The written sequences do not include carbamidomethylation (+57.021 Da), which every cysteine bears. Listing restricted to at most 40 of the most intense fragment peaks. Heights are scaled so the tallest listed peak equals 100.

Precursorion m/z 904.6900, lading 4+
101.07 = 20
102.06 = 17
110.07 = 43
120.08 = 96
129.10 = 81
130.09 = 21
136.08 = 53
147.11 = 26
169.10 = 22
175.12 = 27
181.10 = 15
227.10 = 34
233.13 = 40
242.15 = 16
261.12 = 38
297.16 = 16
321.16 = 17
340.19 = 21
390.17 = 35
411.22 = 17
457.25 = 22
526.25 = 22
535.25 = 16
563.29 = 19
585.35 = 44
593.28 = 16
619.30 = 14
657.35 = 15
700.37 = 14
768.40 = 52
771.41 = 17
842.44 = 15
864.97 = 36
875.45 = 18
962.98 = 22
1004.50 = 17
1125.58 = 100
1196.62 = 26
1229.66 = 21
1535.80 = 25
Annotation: 175.12: y1 +R, 457.25: y4 +GPQ, 585.35: y5 +K, 700.37: y6 +D, 771.41: y7 +A, 1125.58: y10 +PWA, 563.29: y10^2, 1196.62: y11 +A, 1535.80: y14 +PEL, 768.40: y14^2, 962.98: y17^2 +PYE, 169.10: internal-PA, 227.10: internal-EP, 233.13: internal-PY-CO, 261.12: internal-PY, 297.16: internal-PAQ, 340.19: internal-PEL, 390.17: internal-PYE, 411.22: internal-PELA, 101.07: Q immonium, 102.06: E immonium, 120.08: F immonium, 136.08: Y immonium
Putative IDs:
1. SSPAQGNRQESTVSFNPYEPELAPWAADKGPQR picked at isotope +1 (very likely, 85%)
2. other (long shot, 15%)
Mods: none | Formula: C157H236N46O53 | Calculated monoisotopic mass: 3613.7186 Da | Protein match: Tyrosine-protein kinase SYK (SYK, P43405) | Organism: Homo sapiens | Observed mass: 3614.731 Da (M+1 peak) | Residues whose order the peaks leave open: S1-N16, P17-E19, P20-L22, P24-A26, G30-Q32

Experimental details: The biological material was derived from Homo sapiens. Experimental condition: material: peripheral blood mononuclear cells; treatment: inflammatory stimulation; extract: cytoplasmic protein fraction; method: Q Exactive, shotgun LC-MS/MS. Proteolysis was carried out with trypsin. The fragmentation method was HCD.